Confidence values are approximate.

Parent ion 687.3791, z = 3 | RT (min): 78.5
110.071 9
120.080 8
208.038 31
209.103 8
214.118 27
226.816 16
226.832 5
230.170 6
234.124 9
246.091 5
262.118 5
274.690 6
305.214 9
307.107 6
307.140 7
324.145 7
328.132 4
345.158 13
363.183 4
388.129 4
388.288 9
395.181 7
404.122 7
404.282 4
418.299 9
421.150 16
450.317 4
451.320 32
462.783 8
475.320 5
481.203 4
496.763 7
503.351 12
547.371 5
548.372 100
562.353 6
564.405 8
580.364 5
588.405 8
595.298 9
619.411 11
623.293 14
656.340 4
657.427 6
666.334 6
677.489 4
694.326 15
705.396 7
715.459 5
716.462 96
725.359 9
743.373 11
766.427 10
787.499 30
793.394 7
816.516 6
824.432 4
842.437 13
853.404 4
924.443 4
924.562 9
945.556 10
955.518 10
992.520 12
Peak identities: 451.320 -> y1 | 842.437 -> b5 | 992.520 -> y6 | 743.373 -> b4 | 955.518 -> b6 | 766.427 -> y4 | 305.214 -> cleaved tag | 725.359 -> b4-H2O | 496.763 -> y6++ | 562.353 -> y2-H2O | 580.364 -> y2 | 656.340 -> b3 | 824.432 -> b5-H2O
Matches: {"[TMTpro]-GMYSVLLPEGEEK[TMTpro]": "99%"}
Modifications: a TMTpro tag on the N-terminus and a TMTpro tag on K13 | Molecular formula: C80[13C]14H152N16[15N]4O28S | Error: -0.1 ppm | Cleavages seen: 8 of 12 | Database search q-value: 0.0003

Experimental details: The proteins were cleaved with trypsin. Acquisition was done on Orbitrap Fusion Lumos.